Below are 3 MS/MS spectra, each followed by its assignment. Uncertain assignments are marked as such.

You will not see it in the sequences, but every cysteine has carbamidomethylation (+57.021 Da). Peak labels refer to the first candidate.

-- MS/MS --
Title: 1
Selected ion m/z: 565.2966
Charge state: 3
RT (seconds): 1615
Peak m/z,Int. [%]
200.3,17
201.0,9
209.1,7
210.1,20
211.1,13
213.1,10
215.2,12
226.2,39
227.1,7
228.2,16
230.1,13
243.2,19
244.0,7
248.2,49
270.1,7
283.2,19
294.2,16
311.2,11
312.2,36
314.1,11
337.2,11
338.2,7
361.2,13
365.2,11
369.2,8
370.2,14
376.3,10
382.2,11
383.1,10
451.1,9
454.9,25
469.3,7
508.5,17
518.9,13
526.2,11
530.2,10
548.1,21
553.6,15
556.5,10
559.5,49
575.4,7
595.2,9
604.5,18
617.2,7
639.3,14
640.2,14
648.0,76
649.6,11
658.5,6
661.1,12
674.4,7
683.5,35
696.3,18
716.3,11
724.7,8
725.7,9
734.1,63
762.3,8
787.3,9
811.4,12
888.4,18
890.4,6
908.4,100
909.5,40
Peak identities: 210.1 b2-18 | 228.2 b2 | 230.1 y2-18 | 248.2 y2 | 311.2 b3-18 | 312.2 b3-17 | 361.2 y3 | 382.2 b4-18 | 454.9 y8^2 | 469.3 b5-18 | 508.5 y4 | 518.9 y9^2 | 559.5 parent-18^3 | 595.2 y5 | 604.5 y11^2 | 648.0 y12^2 | 674.4 y13-18^2 | 683.5 y13^2 | 696.3 y6 | 734.1 y14^2 | 811.4 y7 | 908.4 y8 | 909.5 y8+i
Putative IDs:
- QVTASGNKPDTSFITK (prob. 50%)
- QVTASGNKPDTSFLTK (prob. 50%)

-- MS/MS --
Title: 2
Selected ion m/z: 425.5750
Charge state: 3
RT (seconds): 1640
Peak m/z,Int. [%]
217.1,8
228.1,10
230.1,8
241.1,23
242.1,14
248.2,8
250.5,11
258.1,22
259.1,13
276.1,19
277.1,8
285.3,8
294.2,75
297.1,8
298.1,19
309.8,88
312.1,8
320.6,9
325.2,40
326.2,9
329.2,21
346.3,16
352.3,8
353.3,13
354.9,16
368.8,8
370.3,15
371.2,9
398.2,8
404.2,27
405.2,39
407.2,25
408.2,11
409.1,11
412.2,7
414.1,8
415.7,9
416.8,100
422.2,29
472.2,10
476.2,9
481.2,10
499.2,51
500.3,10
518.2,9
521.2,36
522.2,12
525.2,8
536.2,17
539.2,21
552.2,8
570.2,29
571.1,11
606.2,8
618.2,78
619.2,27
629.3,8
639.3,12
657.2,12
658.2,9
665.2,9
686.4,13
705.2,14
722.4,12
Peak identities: 276.1 y2-18 | 294.2 y2 | 309.8 y5^2 | 329.2 b6^2 | 352.3 b3-18 | 353.3 y6^2 | 370.3 b3 | 404.2 y3-18 | 405.2 y3-17 | 422.2 y3 | 481.2 b4-18 | 499.2 b4 | 500.3 b4+i | 521.2 y4 | 522.2 y4+i | 570.2 b5 | 571.1 b5+i | 618.2 y5 | 619.2 y5+i | 657.2 b6 | 705.2 y6
Putative IDs:
- KIQEASPVQFK (prob. 99%)
PTMs: none
Stretches of unproven order: K1-Q3, F10-K11

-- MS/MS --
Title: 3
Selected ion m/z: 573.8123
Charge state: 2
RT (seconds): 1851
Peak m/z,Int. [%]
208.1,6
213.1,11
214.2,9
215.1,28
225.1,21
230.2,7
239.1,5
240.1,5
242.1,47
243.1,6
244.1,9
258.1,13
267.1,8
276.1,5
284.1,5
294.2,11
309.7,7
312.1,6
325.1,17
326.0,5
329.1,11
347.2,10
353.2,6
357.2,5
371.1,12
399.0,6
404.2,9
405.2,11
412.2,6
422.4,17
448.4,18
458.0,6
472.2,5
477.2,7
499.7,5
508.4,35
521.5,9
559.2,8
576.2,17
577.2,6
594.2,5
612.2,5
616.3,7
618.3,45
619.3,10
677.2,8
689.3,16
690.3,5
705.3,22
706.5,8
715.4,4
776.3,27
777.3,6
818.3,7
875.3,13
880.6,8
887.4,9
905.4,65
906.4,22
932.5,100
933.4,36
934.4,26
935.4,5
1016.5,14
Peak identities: 225.1 b2-17 | 242.1 b2 | 276.1 y2-18 | 294.2 y2 | 309.7 y5^2 | 371.1 b3 | 404.2 y3-18 | 405.2 y3-17 | 508.4 y9-18^2 | 618.3 y5 | 619.3 y5+i | 705.3 y6 | 776.3 y7 | 777.3 y7+i | 887.4 y8-18 | 905.4 y8 | 906.4 y8+i | 1016.5 y9-17
Putative IDs:
- IQEASPVQFK (prob. 99%)
PTMs: none
Stretches of unproven order: I1-Q2, P6-Q8, F9-K10

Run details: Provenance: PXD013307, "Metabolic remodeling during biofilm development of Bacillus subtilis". The sample was obtained from Bacillus subtilis subsp. subtilis NCIB 3610 = ATCC 6051 = DSM 10. Digestion enzyme: trypsin. Fragment ions were generated by HCD. Fragment tolerance: 0.5 m/z.